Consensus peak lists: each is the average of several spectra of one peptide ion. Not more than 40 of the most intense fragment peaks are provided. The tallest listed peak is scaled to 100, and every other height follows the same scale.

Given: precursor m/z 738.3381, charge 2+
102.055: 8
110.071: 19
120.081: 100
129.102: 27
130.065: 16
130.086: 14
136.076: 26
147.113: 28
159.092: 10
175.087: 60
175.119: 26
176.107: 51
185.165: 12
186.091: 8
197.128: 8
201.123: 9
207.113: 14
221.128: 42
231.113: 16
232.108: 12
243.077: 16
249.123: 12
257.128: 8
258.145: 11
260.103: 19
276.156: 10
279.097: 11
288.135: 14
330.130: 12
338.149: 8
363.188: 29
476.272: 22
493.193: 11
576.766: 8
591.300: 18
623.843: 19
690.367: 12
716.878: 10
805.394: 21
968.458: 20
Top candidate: FTGW(+15.99)YDVDLSEK
Estimated confidence: very high
Modifications: oxidation on W4
Molecular formula: C68H94N14O23
Calculated mass: 1474.6616 Da
Share of listed intensity explained: 66%
Cleavages seen: 9 of 11
Protein's organism: Escherichia coli
Residues whose order the peaks leave open: F1-T2, G3-W4
Assignments:
102.055: 8 (imm E)
110.071: 19 (?)
120.081: 100 (imm F)
129.102: 27 (y1-H2O+)
130.065: 16 (?)
130.086: 14 (y1-NH3+)
136.076: 26 (imm Y)
147.113: 28 (y1+)
159.092: 10 (imm W)
175.087: 60 (?)
175.119: 26 (?)
176.107: 51 (?)
185.165: 12 (?)
186.091: 8 (?)
197.128: 8 (?)
201.123: 9 (internal-LS)
207.113: 14 (?)
221.128: 42 (a2+)
231.113: 16 (b2-H2O+)
232.108: 12 (internal-GW(+15.99)-CO)
243.077: 16 (?)
249.123: 12 (b2+)
257.128: 8 (?)
258.145: 11 (y2-H2O+)
260.103: 19 (internal-GW(+15.99))
276.156: 10 (y2+)
279.097: 11 (internal-YD)
288.135: 14 (b3-H2O+)
330.130: 12 (internal-DVD)
338.149: 8 (?)
363.188: 29 (y3+)
476.272: 22 (y4+)
493.193: 11 (internal-YDVD)
576.766: 8 (y9-H2O++)
591.300: 18 (y5+)
623.843: 19 (?)
690.367: 12 (y6+)
716.878: 10 (?)
805.394: 21 (y7+)
968.458: 20 (y8+)

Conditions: The sample was prepared from Escherichia coli. Fragmentation by HCD.